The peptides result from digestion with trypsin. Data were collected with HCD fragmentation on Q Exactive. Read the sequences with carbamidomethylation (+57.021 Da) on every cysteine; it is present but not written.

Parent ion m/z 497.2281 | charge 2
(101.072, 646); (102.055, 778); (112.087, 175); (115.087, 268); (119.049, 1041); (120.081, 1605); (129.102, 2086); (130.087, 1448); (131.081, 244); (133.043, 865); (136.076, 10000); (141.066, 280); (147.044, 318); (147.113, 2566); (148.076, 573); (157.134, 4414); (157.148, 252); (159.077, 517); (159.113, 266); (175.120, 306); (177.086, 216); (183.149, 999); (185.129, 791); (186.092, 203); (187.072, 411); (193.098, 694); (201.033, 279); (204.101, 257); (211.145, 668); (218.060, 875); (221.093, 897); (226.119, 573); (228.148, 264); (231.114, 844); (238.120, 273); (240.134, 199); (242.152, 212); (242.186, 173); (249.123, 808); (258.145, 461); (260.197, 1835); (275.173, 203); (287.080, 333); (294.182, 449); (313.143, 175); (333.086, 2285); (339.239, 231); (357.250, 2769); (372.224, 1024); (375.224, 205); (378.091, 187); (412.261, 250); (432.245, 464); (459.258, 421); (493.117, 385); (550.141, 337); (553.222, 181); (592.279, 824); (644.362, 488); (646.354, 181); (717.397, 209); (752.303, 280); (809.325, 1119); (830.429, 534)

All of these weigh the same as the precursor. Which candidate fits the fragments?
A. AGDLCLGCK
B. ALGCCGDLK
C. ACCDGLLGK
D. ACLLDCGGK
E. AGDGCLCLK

The answer is B. Matched b and y ion counts: 1 for A, 9 for B, 1 for C, 1 for D and 2 for E.

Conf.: high, 99%
Annotated peaks:
y1-H2O: 129.102
y1-NH3: 130.087
immonium C(cam): 133.043
y1: 147.113
a2: 157.134
b2: 185.129
b3: 242.152
y2-H2O: 242.186
y2: 260.197
internal-CGD: 333.086
y3: 375.224
internal-GCC: 378.091
y4: 432.245
internal-CCGD: 493.117
y5: 592.279
y6: 752.303
y7: 809.325